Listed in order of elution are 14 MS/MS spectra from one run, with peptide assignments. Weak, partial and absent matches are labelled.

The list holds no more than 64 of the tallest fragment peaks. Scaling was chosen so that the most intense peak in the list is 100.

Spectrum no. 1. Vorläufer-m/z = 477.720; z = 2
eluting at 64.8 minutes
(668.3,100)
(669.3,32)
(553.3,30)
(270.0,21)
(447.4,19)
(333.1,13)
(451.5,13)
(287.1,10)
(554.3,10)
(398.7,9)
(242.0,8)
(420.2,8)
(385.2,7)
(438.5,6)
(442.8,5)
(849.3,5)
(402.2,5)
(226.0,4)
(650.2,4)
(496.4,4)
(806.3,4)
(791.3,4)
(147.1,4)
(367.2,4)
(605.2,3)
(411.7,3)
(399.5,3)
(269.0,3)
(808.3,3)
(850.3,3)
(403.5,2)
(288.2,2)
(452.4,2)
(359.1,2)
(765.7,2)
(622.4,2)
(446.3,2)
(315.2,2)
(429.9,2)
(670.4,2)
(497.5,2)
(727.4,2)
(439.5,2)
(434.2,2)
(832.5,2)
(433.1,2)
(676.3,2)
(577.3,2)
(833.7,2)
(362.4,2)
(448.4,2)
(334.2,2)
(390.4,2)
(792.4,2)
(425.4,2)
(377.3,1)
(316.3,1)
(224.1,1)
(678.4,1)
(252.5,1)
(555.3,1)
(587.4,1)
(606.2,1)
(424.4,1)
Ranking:
1) DK(carb)DGYWK: highly likely
2) (carb)-DKDGYWK: less likely
Same sequence; the site is what is uncertain.
Theoretical neutral mass: 953.4243 Da | Stretches of unproven order: none
Fragment matches (best match):
147.1	y1+
269.0	b2-H2O+
270.0	b2-NH3+
287.1	b2+
333.1	y2+
385.2	b3-NH3+
402.2	b3+
420.2	y6++
496.4	y3+
553.3	y4+
554.3	y4+ isotope
605.2	b5-NH3+
606.2	b5-NH3+ isotope
622.4	b5+
650.2	y5-H2O+
668.3	y5+
669.3	y5+ isotope
791.3	b6-NH3+
792.4	b6-NH3+ isotope
808.3	b6+

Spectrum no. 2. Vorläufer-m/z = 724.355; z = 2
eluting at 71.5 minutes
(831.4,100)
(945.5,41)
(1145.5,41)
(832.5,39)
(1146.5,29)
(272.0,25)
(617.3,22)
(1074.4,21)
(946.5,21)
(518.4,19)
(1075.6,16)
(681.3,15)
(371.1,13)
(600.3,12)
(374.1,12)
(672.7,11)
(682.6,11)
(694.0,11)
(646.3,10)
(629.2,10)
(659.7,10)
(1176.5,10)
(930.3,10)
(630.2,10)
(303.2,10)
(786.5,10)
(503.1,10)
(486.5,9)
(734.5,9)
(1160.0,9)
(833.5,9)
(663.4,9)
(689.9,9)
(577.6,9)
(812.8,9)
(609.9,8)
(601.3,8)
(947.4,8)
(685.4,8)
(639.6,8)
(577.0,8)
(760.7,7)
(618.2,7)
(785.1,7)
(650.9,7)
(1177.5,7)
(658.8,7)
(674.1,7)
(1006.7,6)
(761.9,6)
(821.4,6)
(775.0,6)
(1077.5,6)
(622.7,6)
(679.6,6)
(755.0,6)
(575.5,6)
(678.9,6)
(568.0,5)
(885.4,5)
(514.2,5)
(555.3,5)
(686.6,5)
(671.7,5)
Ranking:
1) MK(carb)AENPSEFVPR: highly likely
Theoretical neutral mass: 1446.6925 Da | Stretches of unproven order: S7-E8, P11-R12
Fragment matches:
272.0	y2+
303.2	b2+
371.1	y3+
374.1	b3+
503.1	b4+
518.4	y4+
600.3	b5-NH3+
617.3	b5+
618.2	b5+ isotope
658.8	y11++
734.5	y6+
831.4	y7+
832.5	y7+ isotope
930.3	b8+
945.5	y8+
946.5	y8+ isotope
1074.4	y9+
1075.6	y9+ isotope
1077.5	b9+
1145.5	y10+
1146.5	y10+ isotope
1176.5	b10+
1177.5	b10+ isotope

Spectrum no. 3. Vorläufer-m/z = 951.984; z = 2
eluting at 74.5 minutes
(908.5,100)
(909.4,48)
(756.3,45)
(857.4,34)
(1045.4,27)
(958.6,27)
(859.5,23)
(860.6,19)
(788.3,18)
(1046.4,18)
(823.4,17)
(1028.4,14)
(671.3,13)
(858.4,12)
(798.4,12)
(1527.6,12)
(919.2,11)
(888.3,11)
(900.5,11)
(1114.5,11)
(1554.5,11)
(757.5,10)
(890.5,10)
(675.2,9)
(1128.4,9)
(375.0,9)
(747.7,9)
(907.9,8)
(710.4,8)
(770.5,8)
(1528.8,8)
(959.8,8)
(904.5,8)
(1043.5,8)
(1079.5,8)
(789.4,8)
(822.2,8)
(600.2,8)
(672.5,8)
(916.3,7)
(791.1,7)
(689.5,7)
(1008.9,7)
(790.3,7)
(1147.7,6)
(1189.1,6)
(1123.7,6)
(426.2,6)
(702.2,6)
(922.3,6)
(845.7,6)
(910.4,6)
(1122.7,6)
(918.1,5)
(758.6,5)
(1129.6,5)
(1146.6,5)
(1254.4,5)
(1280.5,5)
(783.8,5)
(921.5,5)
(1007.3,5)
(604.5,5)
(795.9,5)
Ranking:
1) (carb)-AAATSSSAVAVSTPQGVAER: about even
Fragment matches:
375.0	y3+
756.3	y7+
757.5	y7+ isotope
857.4	y8+
858.4	y8+ isotope
859.5	y18++
1028.4	b12-H2O+
1043.5	y10+
1114.5	y11+
1129.6	b13-H2O+
1147.7	b13+

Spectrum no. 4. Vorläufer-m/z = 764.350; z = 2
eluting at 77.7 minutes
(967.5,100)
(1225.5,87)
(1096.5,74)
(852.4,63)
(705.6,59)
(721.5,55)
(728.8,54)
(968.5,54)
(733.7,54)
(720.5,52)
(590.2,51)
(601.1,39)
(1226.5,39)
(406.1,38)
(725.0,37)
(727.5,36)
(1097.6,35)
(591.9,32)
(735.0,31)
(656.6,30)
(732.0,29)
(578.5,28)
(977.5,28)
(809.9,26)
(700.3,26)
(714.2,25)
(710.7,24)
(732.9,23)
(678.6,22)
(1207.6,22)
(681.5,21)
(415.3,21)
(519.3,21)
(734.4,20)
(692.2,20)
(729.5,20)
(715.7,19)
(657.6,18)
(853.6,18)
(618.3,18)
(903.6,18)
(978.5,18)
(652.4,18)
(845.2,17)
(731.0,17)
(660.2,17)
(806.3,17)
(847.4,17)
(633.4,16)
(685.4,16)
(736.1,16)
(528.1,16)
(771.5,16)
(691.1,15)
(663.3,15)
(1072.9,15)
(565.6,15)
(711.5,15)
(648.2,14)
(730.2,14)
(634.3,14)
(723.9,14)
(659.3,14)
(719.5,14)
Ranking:
1) K(carb)MEEDFDALTASK: more likely than not
2) (carb)-KMEEDFDALTASK: less likely
Same sequence; the site is what is uncertain.
Fragment matches (best match):
406.1	y4+
415.3	b3-NH3+
519.3	y5+
590.2	y6+
648.2	a5+
659.3	b5-NH3+
705.6	y7+
806.3	b6-NH3+
852.4	y8+
853.6	y8+ isotope
967.5	y9+
968.5	y9+ isotope
1096.5	y10+
1097.6	y10+ isotope
1207.6	y11-H2O+
1225.5	y11+
1226.5	y11+ isotope

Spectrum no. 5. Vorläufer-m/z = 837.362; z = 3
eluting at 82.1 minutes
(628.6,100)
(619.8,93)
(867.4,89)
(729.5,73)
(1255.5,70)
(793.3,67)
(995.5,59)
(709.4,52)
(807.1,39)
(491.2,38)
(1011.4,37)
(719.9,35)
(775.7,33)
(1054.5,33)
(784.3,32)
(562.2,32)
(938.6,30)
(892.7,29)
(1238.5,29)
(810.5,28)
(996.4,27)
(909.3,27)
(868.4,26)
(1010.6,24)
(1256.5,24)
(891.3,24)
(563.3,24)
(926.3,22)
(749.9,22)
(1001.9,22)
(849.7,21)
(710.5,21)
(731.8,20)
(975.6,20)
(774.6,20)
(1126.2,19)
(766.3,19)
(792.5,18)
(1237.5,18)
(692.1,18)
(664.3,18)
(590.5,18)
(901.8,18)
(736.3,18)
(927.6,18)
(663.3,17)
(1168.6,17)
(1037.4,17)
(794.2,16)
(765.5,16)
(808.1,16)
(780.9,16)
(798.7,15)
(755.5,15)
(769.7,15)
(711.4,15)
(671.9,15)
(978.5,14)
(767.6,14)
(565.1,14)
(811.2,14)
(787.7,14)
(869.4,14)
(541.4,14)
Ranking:
1) MFDM(ox)DK(carb)VQGGSPYGAGTFAGDGSR: about even
2) M(ox)FDMDK(carb)VQGGSPYGAGTFAGDGSR: less likely
Same sequence; the site is what is uncertain.
Fragment matches (best match):
491.2	y5+
541.4	b4+
562.2	y6+
628.6	y13++ or b11++
671.9	y14++
709.4	y7+
710.5	y7+ isotope
793.3	y17++
810.5	y8+
867.4	y9+
868.4	y9+ isotope
901.8	b17++
909.3	b7-NH3+
926.3	b7+
938.6	y10+
978.5	y11-NH3+
995.5	y11+
996.4	y11+ isotope
1010.6	b19++
1037.4	b8-NH3+
1054.5	b8+
1168.6	b23++ or b10+
1237.5	b11-H2O+ or y13-H2O+
1238.5	b11-NH3+ or y13-NH3+
1255.5	b11+ or y13+

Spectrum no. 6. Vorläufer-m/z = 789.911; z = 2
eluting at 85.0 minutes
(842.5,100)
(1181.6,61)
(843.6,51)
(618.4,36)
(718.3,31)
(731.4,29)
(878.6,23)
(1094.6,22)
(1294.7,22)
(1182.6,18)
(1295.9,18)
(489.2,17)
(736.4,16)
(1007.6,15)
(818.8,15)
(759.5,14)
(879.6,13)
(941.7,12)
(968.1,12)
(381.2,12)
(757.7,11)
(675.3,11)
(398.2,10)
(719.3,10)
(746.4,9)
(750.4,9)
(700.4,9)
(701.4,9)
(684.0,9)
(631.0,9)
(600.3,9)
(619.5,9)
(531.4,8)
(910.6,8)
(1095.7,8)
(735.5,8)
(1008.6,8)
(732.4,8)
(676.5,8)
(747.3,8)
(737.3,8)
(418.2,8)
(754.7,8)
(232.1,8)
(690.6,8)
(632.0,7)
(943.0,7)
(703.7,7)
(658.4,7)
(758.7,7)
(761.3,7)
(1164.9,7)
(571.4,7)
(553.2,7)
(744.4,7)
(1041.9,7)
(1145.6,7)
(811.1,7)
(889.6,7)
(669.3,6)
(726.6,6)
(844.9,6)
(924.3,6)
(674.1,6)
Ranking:
1) K(carb)LISSEFIEAADGR: about even
2) (carb)-KLISSEFIEAADGR: about even
Same sequence; the site is what is uncertain.
Fragment matches (best match):
232.1	y2+
381.2	b3-NH3+
398.2	b3+
418.2	y4+
489.2	y5+
600.3	y6-H2O+
618.4	y6+
619.5	y6+ isotope
731.4	y7+
732.4	y7+ isotope
878.6	y8+
879.6	y8+ isotope
1007.6	y9+
1008.6	y9+ isotope
1094.6	y10+
1095.7	y10+ isotope
1181.6	y11+
1182.6	y11+ isotope
1294.7	y12+

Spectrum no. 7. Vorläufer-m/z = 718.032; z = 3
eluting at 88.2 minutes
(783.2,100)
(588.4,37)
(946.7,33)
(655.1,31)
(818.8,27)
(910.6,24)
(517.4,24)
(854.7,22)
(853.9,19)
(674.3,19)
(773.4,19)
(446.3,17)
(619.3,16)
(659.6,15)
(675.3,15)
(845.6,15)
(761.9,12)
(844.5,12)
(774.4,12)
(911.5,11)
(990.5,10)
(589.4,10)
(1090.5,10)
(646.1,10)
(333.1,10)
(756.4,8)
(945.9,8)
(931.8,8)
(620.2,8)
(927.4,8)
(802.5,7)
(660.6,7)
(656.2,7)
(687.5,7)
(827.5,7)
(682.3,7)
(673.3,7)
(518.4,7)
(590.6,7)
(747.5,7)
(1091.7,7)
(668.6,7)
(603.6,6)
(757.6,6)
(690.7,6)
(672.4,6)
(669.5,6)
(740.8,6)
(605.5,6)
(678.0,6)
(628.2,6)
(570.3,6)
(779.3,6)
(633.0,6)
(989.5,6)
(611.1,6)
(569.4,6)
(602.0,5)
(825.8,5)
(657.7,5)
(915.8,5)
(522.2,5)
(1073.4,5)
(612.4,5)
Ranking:
1) ALAGQK(carb)DEAYFAANAAALASR: more likely than not
2) (carb)-ALAGQKDEAYFAANAAALASR: less likely
Same sequence; the site is what is uncertain.
Fragment matches (best match):
333.1	y3+
446.3	y4+
517.4	y5+
518.4	y5+ isotope
588.4	y6+
589.4	y6+ isotope
612.4	b6+
619.3	b11++
655.1	b12++
747.5	b14++
756.4	y8-NH3+
761.9	y15-H2O++
773.4	y8+
774.4	y8+ isotope
783.2	b15++
818.8	b16++
844.5	y9+
853.9	b17++
910.6	b18++
927.4	b9+
945.9	b19++
989.5	b20++
1090.5	b10+
1091.7	b10+ isotope

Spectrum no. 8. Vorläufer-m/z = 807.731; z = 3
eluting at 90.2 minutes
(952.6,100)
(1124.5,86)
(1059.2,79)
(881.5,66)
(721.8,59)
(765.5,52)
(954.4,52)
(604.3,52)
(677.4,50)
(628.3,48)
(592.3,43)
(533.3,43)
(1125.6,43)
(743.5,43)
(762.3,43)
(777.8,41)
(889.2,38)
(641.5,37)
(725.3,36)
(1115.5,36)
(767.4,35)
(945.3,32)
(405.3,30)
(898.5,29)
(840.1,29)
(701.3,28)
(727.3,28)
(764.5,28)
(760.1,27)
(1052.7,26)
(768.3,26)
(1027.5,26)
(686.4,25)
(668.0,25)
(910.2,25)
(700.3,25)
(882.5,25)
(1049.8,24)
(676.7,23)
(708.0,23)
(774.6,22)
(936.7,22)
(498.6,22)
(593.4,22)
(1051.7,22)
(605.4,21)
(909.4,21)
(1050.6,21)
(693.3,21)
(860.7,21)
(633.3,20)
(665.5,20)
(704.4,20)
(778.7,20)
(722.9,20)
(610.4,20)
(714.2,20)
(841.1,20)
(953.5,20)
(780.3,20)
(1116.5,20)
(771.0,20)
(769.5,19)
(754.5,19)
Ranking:
1) (carb)-EKITIDPDDQTAVANYAQVMR: about even
2) EK(carb)ITIDPDDQTAVANYAQVMR: less likely
Same sequence; the site is what is uncertain.
Protein match: Mitochondrial ATP synthase (LOC543158, A0A3B6QAJ9)
Fragment matches (best match):
405.3	y3+
533.3	y4+
604.3	y5+
605.4	y5+ isotope
610.4	b5-H2O+
628.3	b5+
743.5	b6+
767.4	y6+
771.0	b14++
840.1	y15++
881.5	y7+
882.5	y7+ isotope
909.4	b16++
945.3	b17++
952.6	y8+
953.5	y8+ isotope
954.4	y17++
1051.7	y9+

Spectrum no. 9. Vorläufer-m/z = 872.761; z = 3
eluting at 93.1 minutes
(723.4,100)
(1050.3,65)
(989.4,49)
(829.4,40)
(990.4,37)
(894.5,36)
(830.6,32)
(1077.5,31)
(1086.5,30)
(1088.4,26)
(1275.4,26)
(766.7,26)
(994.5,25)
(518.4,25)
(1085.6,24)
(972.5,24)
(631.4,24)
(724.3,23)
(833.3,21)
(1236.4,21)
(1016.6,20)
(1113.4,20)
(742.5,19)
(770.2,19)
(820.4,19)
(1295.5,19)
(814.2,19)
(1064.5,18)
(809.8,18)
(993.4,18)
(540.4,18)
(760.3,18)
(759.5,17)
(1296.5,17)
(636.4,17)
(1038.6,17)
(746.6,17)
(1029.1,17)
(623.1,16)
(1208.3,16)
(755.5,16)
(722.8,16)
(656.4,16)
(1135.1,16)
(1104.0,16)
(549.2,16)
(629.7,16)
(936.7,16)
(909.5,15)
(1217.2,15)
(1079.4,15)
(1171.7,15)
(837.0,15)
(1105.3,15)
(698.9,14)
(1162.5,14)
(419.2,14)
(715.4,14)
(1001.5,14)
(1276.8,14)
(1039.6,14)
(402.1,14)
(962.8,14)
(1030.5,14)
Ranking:
1) LAYVALDYEQELENAK(carb)SSSSVEK: highly likely
Theoretical neutral mass: 2615.2603 Da | Stretches of unproven order: L1-Y3, Q10-E11, L12-E13, N14-A15, S19-K23
Fragment matches:
518.4	b5+
540.4	y10++
549.2	y5+
631.4	b6+
636.4	y6+
723.4	y7+
724.3	y7+ isotope
746.6	b7+
894.5	y8+
909.5	b8+
993.4	y17++
1038.6	b9+
1039.6	b9+ isotope
1050.3	y18++
1079.4	y10+
1085.6	y19++
1135.1	y20++
1295.5	b11+
1296.5	b11+ isotope

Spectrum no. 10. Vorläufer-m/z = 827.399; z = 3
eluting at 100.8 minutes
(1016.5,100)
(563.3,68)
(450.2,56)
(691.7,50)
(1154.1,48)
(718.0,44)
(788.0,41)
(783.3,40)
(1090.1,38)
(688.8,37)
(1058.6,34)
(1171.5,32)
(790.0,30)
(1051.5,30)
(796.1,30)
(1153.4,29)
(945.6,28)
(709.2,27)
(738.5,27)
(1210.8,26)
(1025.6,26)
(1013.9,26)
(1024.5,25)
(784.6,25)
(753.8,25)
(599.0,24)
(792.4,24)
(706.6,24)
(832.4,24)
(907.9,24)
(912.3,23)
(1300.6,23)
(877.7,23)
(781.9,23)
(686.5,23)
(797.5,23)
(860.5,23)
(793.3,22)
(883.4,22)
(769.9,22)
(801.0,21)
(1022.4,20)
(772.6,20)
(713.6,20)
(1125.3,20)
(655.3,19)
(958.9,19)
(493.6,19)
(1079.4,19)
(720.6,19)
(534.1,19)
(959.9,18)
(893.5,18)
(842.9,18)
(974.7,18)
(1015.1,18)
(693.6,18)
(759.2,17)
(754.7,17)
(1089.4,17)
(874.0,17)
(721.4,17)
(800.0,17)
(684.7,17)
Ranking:
1) ADEETIDK(carb)LIETGDSEQIFQR: more likely than not
Fragment matches:
450.2	y3+
563.3	y4+
655.3	y11++
691.7	y5+
1022.4	y8+
1058.6	b9+
1079.4	y9+
1089.4	b19++
1171.5	b10+
1300.6	b11+

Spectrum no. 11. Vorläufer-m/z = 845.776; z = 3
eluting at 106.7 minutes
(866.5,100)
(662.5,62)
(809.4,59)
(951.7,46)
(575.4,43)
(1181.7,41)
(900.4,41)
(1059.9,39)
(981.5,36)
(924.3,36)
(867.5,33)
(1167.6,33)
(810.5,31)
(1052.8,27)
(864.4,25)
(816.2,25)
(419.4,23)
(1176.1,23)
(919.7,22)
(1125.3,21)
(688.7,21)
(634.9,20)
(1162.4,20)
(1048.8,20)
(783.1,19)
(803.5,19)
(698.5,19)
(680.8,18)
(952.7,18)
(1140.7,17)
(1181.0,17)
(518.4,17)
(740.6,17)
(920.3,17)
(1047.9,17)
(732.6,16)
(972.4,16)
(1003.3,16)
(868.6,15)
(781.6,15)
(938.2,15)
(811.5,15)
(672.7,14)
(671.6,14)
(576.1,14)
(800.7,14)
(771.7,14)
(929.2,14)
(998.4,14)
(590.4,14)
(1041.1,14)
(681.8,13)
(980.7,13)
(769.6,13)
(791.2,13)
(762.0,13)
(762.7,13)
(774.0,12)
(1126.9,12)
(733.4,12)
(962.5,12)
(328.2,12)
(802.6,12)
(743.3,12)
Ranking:
1) LVDIGTVTAQQAK(carb)DWGFSGVMLR: more likely than not
Fragment matches:
328.2	b3+
419.4	y3+
518.4	y4+
575.4	y5+
590.4	b12-H2O++
662.5	y6+
698.5	b7+
769.6	y13++
809.4	y7+
810.5	y7+ isotope
866.5	y8+
867.5	y8+ isotope
919.7	y16++
981.5	b18++
1162.4	y21++
1167.6	y10+

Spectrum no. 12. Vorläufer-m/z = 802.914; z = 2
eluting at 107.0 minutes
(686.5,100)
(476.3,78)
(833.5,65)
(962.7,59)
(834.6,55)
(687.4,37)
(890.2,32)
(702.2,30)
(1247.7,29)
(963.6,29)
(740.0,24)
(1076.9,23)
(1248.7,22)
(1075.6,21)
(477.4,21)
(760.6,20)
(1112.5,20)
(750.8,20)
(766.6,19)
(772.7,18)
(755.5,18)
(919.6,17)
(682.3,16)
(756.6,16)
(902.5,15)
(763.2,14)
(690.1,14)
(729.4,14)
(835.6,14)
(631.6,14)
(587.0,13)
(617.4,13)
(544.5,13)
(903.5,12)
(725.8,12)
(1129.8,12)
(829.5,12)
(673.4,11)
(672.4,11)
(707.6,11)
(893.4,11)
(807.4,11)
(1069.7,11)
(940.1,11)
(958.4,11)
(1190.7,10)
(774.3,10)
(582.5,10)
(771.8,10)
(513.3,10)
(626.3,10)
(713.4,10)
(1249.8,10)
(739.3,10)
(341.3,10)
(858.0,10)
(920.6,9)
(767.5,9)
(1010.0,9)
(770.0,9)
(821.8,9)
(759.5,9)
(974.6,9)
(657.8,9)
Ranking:
1) K(carb)WGDIEFPLPFGR: highly likely
Theoretical neutral mass: 1603.8147 Da | Stretches of unproven order: K1-W2, P8-L9, P10-R13
Fragment matches:
341.3	b2-NH3+
476.3	y4+
477.4	y4+ isotope
513.3	b4-NH3+
626.3	b5-NH3+
686.5	y6+
687.4	y6+ isotope
755.5	b6-NH3+
833.5	y7+
902.5	b7-NH3+
919.6	b7+
920.6	b7+ isotope
962.7	y8+
963.6	y8+ isotope
1075.6	y9+
1129.8	b9+
1190.7	y10+
1247.7	y11+
1248.7	y11+ isotope

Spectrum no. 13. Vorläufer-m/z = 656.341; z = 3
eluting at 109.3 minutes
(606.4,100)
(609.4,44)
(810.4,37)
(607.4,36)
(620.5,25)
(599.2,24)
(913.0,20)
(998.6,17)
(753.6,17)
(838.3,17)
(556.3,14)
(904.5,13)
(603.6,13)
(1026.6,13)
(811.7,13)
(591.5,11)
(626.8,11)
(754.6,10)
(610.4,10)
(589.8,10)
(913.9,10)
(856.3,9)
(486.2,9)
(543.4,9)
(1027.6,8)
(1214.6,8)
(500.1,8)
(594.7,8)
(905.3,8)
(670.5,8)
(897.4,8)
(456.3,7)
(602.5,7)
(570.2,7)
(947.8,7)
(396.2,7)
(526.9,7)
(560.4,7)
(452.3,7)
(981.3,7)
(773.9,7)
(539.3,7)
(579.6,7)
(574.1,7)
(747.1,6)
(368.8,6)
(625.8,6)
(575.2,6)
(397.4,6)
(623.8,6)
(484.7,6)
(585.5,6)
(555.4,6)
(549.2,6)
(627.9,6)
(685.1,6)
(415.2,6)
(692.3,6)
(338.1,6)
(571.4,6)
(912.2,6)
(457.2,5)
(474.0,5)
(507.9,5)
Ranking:
1) AADLDIASVLGMGFPK(carb)YR: highly likely
Theoretical neutral mass: 1965.9982 Da | Stretches of unproven order: D3-D5, S8-V9, P15-K16, Y17-R18
Fragment matches:
338.1	y2+
486.2	b5+
500.1	y8++
556.3	y9++
579.6	b12++
599.2	b6+ or b13-H2O++
606.4	y4+
607.4	y4+ isotope
609.4	y16+++
670.5	b7+
685.1	y12++
753.6	y5+
754.6	y5+ isotope
810.4	y6+
856.3	b9+
913.0	y16++
998.6	y8+
1026.6	b11+
1027.6	b11+ isotope
1214.6	b13+

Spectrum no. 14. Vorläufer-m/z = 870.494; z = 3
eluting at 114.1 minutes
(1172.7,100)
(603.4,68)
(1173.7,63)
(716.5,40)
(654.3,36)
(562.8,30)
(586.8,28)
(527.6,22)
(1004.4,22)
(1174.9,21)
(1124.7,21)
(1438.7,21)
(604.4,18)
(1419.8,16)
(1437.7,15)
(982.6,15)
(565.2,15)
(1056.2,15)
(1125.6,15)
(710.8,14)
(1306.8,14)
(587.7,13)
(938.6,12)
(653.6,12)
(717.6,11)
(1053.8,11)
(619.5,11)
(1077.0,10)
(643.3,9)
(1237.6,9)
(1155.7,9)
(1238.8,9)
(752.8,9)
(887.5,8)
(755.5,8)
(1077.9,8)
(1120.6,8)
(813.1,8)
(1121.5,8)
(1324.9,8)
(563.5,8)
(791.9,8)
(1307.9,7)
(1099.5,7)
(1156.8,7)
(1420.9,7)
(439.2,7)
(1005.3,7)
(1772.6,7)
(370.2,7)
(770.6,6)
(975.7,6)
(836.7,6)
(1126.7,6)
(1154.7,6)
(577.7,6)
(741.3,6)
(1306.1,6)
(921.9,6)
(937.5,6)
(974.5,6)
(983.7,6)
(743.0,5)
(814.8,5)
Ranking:
1) LGGAASPSELVAALSLPTSK(carb)LPFLAR: highly likely
Theoretical neutral mass: 2608.4588 Da | Stretches of unproven order: L1-A5, P7-V11, P17-T18, P22-R26
Fragment matches:
370.2	b5+
439.2	b6-H2O+
562.8	b13++
603.4	y5+
604.4	y5+ isotope
619.5	b14++
654.3	b15-H2O++
716.5	y6+
717.6	y6+ isotope
814.8	y15++
887.5	y7+
938.6	b20-H2O++
974.5	y8+
982.6	b11+
983.7	b11+ isotope
1004.4	b21++
1077.0	y20++
1120.6	y21++
1124.7	b13+
1125.6	b13+ isotope
1154.7	y10-H2O+
1155.7	y10-NH3+
1156.8	y10-NH3+ isotope
1172.7	y10+
1173.7	y10+ isotope
1306.8	b15-H2O+
1307.9	b15-H2O+ isotope
1324.9	b15+
1419.8	b16-H2O+
1420.9	b16-H2O+ isotope
1437.7	b16+

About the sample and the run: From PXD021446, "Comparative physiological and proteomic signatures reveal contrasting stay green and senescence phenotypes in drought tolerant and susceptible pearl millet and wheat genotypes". Species listed for the study: Triticum aestivum and [Pennisetum] glaucum subsp. monodii. Conditions of this sample: extract: total protein, SDS-PAGE pre-fractionated, in-gel tryptic digest. Cleaved with trypsin. These are CID spectra acquired on LTQ Orbitrap Elite. MS2 resolution: low (0.5 m/z tolerance).